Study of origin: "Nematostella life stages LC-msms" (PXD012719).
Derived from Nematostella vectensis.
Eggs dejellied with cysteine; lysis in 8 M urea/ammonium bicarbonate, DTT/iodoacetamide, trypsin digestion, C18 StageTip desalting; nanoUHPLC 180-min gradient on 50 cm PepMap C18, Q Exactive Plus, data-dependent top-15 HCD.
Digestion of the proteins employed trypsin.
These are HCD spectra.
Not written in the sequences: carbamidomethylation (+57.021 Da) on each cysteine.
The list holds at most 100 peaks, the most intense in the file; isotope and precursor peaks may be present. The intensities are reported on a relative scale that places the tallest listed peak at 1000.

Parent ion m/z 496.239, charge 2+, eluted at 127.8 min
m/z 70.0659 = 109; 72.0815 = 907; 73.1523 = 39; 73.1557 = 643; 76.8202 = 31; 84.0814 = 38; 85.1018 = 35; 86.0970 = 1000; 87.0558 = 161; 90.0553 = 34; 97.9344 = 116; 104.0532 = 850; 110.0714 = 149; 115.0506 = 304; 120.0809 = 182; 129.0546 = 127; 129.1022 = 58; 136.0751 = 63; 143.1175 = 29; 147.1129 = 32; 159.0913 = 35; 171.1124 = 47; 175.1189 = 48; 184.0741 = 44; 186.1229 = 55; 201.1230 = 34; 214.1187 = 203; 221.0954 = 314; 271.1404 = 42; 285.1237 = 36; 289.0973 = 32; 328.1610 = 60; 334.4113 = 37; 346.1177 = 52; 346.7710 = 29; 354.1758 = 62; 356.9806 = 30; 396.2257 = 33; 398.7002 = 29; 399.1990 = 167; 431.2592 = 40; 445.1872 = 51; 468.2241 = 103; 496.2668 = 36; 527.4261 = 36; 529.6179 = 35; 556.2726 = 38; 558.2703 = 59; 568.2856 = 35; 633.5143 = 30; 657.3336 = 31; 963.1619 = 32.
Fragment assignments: y1 +A 90.0553, y2 +M 221.0954, b1 +[Carbamyl]-A 115.0506, b2 +V 214.1187, b3 +G 271.1404, b4 +G 328.1610, b5 +A 399.1990, a1 87.0558, a2 186.1229, internal-GAC 289.0973, internal-GGAC 346.1177, Imm-V 72.0815, Imm-L/I 86.0970, Imm-M 104.0532
Likeliest peptide: [Carbamyl]-AVGGACVLMA [90%]
Molecular formula: C40H70N12O13S2; Calculated monoisotopic mass: 990.4627 Da; Matched intensity: 61%; Bond coverage: 7 of 9; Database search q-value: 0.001; Source protein: Large ribosomal subunit protein uL15 (NEMVEDRAFT_v1g85854, A7RLF6); Location: 125-134; Species: Nematostella vectensis; Precursor neutral mass: 990.463 Da; Stretches of unproven order: C6-L8